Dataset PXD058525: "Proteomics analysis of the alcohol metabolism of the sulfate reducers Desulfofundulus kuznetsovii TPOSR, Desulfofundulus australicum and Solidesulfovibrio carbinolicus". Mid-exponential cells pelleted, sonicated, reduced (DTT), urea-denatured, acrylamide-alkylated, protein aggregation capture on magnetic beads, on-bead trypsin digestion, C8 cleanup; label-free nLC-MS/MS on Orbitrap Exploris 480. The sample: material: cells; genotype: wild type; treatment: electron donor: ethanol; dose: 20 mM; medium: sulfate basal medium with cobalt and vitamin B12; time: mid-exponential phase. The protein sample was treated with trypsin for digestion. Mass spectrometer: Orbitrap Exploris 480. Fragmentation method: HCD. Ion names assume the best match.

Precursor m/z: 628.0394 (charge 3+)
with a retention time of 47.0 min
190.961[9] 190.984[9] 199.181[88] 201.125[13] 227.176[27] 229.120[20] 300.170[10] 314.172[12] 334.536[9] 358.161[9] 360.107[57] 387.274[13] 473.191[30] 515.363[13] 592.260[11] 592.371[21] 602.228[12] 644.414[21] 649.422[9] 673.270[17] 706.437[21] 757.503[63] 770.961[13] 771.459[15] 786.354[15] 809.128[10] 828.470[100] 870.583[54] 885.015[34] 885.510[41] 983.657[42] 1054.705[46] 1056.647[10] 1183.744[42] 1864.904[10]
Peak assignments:
- 387.274: y3
- 515.363: y4
- 644.414: y5
- 757.503: y6
- 870.583: y7
- 983.657: y8
- 1054.705: y9
- 1183.744: y10
- 592.371: y10^2
- 706.437: y12^2
- 770.961: y13^2
- 828.470: y14^2
- 885.015: y15^2
- 227.176: b2
- 199.181: a2
- 201.125: int(LD-CO)
- 229.120: int(LD)
- 314.172: int(IEA)
- 358.161: int(LDE)
- 360.107: int(DED)
- 473.191: int(LDED)
- 771.459: y13^2 13C
- 885.510: y15^2 13C
Candidate peptides:
1. ILDEDIEALILEKVLR, 99%
Molecular formula: C85H148N20O27; Calculated monoisotopic mass: 1881.0823 Da; Error: +7.5 ppm; Matched intensity: 86%; Precursor neutral mass: 1881.096 Da; Order taken from the database: D5-I6, V14-R16